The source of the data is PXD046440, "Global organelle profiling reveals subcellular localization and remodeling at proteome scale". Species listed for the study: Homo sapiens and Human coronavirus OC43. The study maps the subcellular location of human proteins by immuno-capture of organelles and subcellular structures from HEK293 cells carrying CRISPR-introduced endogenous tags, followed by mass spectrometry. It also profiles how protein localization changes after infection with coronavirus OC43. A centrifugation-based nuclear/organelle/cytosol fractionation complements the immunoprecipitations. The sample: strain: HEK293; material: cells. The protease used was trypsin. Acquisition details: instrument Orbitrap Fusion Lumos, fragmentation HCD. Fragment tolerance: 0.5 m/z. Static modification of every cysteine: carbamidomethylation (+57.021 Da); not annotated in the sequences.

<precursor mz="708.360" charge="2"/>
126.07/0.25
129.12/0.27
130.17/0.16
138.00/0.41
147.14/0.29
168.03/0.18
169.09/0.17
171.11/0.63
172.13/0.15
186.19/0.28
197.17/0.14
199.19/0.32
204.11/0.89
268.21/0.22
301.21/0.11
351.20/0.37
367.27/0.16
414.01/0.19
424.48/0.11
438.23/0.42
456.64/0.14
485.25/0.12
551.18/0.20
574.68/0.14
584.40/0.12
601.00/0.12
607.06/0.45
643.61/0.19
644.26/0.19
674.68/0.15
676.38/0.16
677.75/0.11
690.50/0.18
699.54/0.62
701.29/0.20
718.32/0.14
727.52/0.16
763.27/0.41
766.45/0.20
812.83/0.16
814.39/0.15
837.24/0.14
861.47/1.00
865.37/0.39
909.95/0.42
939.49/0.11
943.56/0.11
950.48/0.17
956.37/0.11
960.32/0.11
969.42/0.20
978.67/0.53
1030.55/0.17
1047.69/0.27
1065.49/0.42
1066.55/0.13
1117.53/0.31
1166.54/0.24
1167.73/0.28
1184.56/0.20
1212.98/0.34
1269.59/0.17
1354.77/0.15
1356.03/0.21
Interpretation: ERSYETVLSFGK - 98%
Modifications: none
Chemical formula: C63H98N16O21
Theoretical neutral mass: 1414.7092 Da
Matched intensity: 35%
Bonds covered: 6 of 11
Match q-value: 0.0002
Protein's organism: Homo sapiens
Stretches of unproven order: E1-T6
Peak labels: 204.11 y2, 699.54 precursor-H2O(2+), 607.06 b10(2+), 438.23 y4, 1065.49 b9, 865.37 b7, 351.20 y3, 147.14 y1, 186.19 y2-H2O, 129.12 y1-H2O, 268.21 b2-H2O, 551.18 y5, 1184.56 a10, 766.45 b6, 950.48 a8, 1269.59 b11, 1066.55 b9+i